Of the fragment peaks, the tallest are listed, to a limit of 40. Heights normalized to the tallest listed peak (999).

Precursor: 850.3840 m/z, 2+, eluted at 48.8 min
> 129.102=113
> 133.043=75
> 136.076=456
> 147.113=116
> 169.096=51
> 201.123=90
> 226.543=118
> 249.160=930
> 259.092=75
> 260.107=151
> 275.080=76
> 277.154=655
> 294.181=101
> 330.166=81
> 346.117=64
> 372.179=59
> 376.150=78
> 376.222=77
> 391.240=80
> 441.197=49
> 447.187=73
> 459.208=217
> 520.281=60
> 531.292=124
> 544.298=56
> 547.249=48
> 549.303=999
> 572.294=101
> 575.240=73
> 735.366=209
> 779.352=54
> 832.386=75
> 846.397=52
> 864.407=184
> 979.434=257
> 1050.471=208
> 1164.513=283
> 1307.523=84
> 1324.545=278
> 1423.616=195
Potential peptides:
  YIVC(+57.02)NADEGEPGTFK - 0.99
Calculated monoisotopic mass: 1698.7559 Da; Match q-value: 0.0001; Protein: NADH:ubiquinone oxidoreductase, NADH-binding (51 kD) subunit (Ferpe_1116, H9UCH4)
Peak annotations: {"549.303": "y5+", "249.160": "a2+", "277.154": "b2+", "136.076": "Y immonium", "1164.513": "y11+", "1324.545": "y12+", "979.434": "y9+", "735.366": "y7+", "1050.471": "y10+", "1423.616": "y13+", "864.407": "y8+", "260.107": "int VC(+57.02)", "531.292": "y5-H2O+", "147.113": "y1+", "129.102": "y1-H2O+", "294.181": "y2+", "1307.523": "y12-NH3+", "376.222": "b3+", "275.080": "int C(+57.02)N", "133.043": "C(cam) immonium", "346.117": "int C(+57.02)NA", "846.397": "y8-H2O+"}

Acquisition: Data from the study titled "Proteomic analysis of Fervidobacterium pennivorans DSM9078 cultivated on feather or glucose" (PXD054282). Sample: Fervidobacterium pennivorans DSM 9078. The enzyme used for digestion was trypsin. For these measurements the instrument was Orbitrap Exploris 480.